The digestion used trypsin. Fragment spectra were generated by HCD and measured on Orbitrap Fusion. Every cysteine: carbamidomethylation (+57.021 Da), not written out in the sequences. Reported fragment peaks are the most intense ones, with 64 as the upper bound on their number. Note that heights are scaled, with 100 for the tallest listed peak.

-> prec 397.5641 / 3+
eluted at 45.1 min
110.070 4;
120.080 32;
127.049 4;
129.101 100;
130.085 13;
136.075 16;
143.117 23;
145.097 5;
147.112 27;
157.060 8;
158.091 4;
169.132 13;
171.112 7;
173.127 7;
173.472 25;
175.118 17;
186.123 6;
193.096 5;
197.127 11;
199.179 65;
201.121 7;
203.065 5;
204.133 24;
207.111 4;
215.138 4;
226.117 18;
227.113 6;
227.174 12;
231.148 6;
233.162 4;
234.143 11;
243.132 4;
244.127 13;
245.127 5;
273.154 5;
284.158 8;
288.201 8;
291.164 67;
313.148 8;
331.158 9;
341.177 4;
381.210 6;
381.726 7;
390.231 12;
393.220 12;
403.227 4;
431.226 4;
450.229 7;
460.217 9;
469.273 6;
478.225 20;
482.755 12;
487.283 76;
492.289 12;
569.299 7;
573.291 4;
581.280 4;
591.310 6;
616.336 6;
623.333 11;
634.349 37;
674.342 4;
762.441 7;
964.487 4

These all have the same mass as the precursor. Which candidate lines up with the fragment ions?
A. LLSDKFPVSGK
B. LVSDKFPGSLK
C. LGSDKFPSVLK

LLSDKFPVSGK, option A.

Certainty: confident
Ion assignments:
- 147.112: y1
- 204.133: y2
- 291.164: y3
- 390.231: y4
- 487.283: y5
- 634.349: y6
- 762.441: y7
- 381.726: y7^2
- 482.755: y9^2
- 227.174: b2
- 129.101: y1-18
- 130.085: y1-17
- 186.123: y2-18
- 273.154: y3-18
- 469.273: y5-18
- 616.336: y6-18
- 199.179: a2
- 169.132: internal PV-28
- 173.127: internal LS-28
- 197.127: internal PV
- 201.121: internal LS
- 203.065: internal SD
- 244.127: internal DK
- 245.127: internal FP
- 284.158: internal PVS
- 313.148: internal SDK-18
- 331.158: internal SDK
- 341.177: internal PVSG
- 431.226: internal FPVS
- 478.225: internal SDKF
- 120.080: imm(F)